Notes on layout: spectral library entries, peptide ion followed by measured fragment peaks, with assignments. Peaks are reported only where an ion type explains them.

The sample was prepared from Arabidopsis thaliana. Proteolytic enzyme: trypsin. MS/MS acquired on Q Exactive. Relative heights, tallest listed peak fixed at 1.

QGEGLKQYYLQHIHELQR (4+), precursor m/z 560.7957
BEGIN PEAKS
[341.686, 0.14] "y5++"
[355.118, 0.11] "b4-NH3"
[379.209, 0.11] "internal LQH"
[416.264, 0.15] "y3"
[440.221, 0.22] "internal YYL"
[466.753, 0.31] "y7++"
[522.280, 0.43] "y8-NH3++"
[545.305, 0.26] "y4"
[556.297, 0.43] "p-H2O++++"
[587.330, 0.56] "y9++"
[595.320, 0.17] "b6-H2O"
[642.689, 0.12] "y15+++"
[668.860, 0.54] "y10++"
[682.365, 1.00] "y5"
[704.703, 0.22] "y17+++"
[724.364, 0.28] "b7-NH3"
[750.388, 0.56] "y11++"
[795.450, 0.56] "y6"
[805.907, 0.38] "y12-NH3++"
[814.419, 0.21] "y12++"
[878.461, 0.16] "y13++"
[887.430, 0.23] "b8-NH3"
[932.508, 0.52] "y7"
[1060.573, 0.18] "y8"
END PEAKS
Confidence: very strong, 99%

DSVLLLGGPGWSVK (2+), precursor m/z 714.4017
BEGIN PEAKS
[302.134, 0.33] "b3"
[397.212, 0.06] "b4-H2O"
[415.225, 0.26] "b4"
[500.307, 0.05] "a5"
[510.300, 0.08] "b5-H2O"
[519.294, 0.04] "y4"
[528.311, 0.13] "b5"
[673.370, 0.18] "y6"
[730.391, 0.29] "y7"
[787.408, 1.00] "y8"
[900.496, 0.74] "y9"
[1013.580, 0.49] "y10"
[1126.663, 0.23] "y11"
END PEAKS
Confidence: very strong, 99%